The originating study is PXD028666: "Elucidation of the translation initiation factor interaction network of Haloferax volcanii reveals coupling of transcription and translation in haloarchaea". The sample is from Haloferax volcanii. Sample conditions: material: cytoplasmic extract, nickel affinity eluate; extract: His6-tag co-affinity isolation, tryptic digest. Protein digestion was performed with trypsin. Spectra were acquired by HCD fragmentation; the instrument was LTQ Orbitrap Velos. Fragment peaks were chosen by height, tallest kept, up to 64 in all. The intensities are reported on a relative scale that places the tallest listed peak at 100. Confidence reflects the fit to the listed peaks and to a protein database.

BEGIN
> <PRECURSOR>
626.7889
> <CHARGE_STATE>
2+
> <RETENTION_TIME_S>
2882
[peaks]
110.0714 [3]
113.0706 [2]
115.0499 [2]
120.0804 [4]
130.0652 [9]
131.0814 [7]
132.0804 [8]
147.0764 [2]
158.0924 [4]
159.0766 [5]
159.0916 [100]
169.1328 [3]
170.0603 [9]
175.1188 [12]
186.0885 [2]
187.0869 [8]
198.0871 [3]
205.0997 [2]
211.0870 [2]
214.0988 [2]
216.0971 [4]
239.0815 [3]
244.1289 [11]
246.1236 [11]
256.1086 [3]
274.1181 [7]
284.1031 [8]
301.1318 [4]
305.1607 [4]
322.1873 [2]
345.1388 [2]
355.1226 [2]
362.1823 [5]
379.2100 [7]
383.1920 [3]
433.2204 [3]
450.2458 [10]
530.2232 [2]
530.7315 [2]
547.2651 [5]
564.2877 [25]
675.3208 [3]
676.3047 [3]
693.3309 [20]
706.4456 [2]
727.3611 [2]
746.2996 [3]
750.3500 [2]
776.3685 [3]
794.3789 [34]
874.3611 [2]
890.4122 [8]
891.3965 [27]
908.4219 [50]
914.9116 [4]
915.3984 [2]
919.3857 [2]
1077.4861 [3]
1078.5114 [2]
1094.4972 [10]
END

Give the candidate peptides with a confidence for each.
ASWNTENAGFR [secure, 99%]

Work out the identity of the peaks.
y1+	175.1188
y2+	322.1873
y3+	379.2100
y4+	450.2458
y5+	564.2877
y6+	693.3309
y7+	794.3789
y8+	908.4219
y9+	1094.4972
b2+	159.0766
b8+	874.3611
y1-NH3+	158.0924
y2-NH3+	305.1607
y3-NH3+	362.1823
y4-NH3+	433.2204
y5-NH3+	547.2651
y6-H2O+	675.3208
y6-NH3+	676.3047
y7-H2O+	776.3685
y8-H2O+	890.4122
y8-NH3+	891.3965
a2+	131.0814
int NA	186.0885
int NT-H2O	198.0871
int NT	216.0971
int SW-CO	246.1236
int SW-H2O	256.1086
int SW	274.1181
int WN	301.1318
int NTE	345.1388
imm F	120.0804
imm W	159.0916

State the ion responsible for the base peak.
Identity of m/z 159.0916: imm W - the immonium ion of tryptophan.